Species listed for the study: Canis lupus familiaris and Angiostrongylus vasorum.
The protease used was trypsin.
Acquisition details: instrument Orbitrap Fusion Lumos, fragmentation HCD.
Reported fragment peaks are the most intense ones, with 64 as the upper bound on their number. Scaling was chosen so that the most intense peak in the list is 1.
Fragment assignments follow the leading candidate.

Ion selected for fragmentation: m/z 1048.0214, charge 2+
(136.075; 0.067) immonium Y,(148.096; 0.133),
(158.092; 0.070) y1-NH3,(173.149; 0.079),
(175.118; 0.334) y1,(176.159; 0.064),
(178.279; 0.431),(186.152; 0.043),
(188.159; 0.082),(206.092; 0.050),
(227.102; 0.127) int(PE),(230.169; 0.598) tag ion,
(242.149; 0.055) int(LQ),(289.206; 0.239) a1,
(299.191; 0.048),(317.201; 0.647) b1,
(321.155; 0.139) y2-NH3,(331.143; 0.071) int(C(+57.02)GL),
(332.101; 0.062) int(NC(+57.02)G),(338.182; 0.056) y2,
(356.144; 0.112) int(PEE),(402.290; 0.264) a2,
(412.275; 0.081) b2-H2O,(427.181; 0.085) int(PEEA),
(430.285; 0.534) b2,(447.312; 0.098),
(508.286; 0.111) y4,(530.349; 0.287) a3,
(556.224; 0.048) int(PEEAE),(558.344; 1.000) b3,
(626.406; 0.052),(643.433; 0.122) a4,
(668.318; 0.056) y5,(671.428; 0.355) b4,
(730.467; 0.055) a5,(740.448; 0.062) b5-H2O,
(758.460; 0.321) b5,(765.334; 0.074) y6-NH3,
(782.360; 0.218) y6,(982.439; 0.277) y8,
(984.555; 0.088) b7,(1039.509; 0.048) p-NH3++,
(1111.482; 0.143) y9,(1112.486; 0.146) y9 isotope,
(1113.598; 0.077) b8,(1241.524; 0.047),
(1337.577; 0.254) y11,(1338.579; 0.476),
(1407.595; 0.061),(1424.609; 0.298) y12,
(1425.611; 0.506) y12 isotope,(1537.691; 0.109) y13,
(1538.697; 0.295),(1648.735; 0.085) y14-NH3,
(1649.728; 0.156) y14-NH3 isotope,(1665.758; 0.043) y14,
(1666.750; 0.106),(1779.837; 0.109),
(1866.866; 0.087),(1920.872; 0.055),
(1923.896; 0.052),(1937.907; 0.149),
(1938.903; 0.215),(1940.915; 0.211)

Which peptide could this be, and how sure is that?
(+229.16)-SLQISPEEAENC(+57.02)GLYR
Match confidence: almost certain

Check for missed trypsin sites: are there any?
None.